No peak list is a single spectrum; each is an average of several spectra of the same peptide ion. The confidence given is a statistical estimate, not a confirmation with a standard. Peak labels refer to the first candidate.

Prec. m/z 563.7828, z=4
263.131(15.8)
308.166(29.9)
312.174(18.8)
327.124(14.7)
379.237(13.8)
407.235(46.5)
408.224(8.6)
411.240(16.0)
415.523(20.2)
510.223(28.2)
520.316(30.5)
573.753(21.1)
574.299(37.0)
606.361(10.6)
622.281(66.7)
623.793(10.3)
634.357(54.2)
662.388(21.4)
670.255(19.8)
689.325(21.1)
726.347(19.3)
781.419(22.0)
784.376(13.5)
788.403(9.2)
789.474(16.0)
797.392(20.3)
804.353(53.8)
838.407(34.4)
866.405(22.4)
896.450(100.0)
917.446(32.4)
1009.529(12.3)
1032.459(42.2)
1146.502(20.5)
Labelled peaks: {"y2": 312.174, "y3": 411.240, "y4": 574.299, "y5": 689.325, "y6": 804.353, "y7": 917.446, "y8": 1032.459, "y9": 1146.502, "y9²⁺": 573.753, "y10²⁺": 622.281, "b3": 308.166, "b4": 407.235, "b5": 520.316, "b6": 634.357, "b7": 781.419, "b8": 896.450, "b9": 1009.529, "a4": 379.237, "a6": 606.361, "internal YV": 263.131, "internal PND": 327.124, "internal PNDIDD": 670.255}
Plausible peptides:
- VAHVINFDLPNDIDDYVHR (0.99)
Chemical formula: C101H150N28O31 | Calculated mass: 2251.1022 Da | Intensity explained: 76% | Order taken from the database: V1-H3, H18-R19

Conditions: organism=Zea mays. Which fragmentation method? CID.